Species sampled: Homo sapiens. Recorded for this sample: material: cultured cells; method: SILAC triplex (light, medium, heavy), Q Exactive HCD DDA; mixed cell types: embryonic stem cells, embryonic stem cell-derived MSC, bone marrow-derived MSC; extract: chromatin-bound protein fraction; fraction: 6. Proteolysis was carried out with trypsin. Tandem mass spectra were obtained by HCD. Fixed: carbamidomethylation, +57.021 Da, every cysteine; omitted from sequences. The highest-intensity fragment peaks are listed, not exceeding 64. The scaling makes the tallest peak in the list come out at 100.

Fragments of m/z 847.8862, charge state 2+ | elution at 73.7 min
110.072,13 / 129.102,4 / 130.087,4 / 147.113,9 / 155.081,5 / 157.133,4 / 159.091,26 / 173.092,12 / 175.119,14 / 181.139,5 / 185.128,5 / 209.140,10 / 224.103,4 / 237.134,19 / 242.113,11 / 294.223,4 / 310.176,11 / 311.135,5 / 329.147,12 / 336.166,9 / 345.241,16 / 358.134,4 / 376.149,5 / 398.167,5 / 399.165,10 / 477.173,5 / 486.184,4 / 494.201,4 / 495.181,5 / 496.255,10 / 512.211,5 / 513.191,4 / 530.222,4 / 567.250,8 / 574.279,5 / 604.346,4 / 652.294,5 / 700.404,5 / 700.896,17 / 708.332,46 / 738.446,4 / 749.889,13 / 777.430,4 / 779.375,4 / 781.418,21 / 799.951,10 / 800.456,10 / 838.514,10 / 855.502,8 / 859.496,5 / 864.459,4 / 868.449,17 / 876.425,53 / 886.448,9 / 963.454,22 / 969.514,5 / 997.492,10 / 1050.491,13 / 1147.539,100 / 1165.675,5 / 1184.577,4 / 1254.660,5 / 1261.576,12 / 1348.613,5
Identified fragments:
129.102: y1-H2O
130.087: y1-NH3
147.113: y1
155.081: b2-H2O
159.091: imm(W)
173.092: b2
242.113: b3-H2O
310.176: y2
329.147: b4-H2O
376.149: int SSSN
399.165: int PDW
496.255: y3
530.222: b6-H2O
574.279: y10(2+)
708.332: y5
779.375: y6
876.425: y7
963.454: y8
1050.491: y9
1147.539: y10
1261.576: y11
1348.613: y12
What it could be:
#1 ATSSSNPSSPAPDWYK: 99%
PTMs: none; Chemical formula: C74H107N19O27; Calculated mass: 1693.7584 Da; Mass error: -0.3 ppm; Share of listed intensity explained: 54%; Bond coverage: 12 of 15; Neutral mass: 1693.758 Da